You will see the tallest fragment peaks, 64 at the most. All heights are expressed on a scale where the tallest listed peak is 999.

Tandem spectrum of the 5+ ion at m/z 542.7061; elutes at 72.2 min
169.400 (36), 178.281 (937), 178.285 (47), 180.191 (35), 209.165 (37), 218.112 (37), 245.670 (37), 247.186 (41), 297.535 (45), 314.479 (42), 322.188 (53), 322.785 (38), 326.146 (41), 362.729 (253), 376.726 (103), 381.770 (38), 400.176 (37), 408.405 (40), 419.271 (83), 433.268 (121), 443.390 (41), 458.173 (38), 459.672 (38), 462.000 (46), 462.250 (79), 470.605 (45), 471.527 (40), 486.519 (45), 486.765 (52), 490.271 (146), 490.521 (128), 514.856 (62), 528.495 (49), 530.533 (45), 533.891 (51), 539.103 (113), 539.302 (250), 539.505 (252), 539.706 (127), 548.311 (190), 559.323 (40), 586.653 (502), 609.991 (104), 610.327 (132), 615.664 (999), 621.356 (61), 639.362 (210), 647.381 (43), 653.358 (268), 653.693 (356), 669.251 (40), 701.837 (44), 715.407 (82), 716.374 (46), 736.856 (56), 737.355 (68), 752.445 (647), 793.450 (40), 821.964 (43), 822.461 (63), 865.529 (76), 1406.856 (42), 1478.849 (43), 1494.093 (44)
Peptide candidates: {"ALHLFGLLSDGGVHSHINHLFALLK": 0.90}
Theoretical neutral mass: 2708.4915 Da; Intensity explained: 58%; Bonds covered: 9 of 24; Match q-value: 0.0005; Protein: 2,3-bisphosphoglycerate-independent phosphoglycerate mutase (gpmI, P39773); Protein positions: 110-134; Neutral mass: 2708.494 Da; Stretches of unproven order: L2-H3, L4-G6, G12-V13, H14-K25
Peak identities: 615.66: y17+++ | 752.45: b7+ | 586.65: y16+++ | 653.69: y18+++ isotope | 653.36: y18+++ | 539.51: precursor-NH3^5 isotope | 539.30: precursor-NH3^5 | 639.36: b6+ | 548.31: y15+++ | 539.71: precursor-NH3^5 2nd isotope | 433.27: b8++ | 539.10: precursor-H2O^5 | 376.73: b7++ | 715.41: y12++ | 865.53: b8+ | 822.46: y15++ isotope | 621.36: b6-H2O+ | 322.19: b3+ | 528.50: y24^5 | 821.96: y15++ | 793.45: y14++

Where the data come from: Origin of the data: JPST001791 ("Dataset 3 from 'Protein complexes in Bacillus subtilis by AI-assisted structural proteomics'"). The sample material stems from Bacillus subtilis subsp. subtilis str. 168. Recorded for this sample: strain: 168; material: cells, soluble proteome; treatment: in-cell crosslinking with DSSO; extract: crosslinked peptides enriched by cation exchange and size exclusion chromatography. Digested with trypsin. Measurements were performed with Orbitrap Fusion Lumos as the instrument.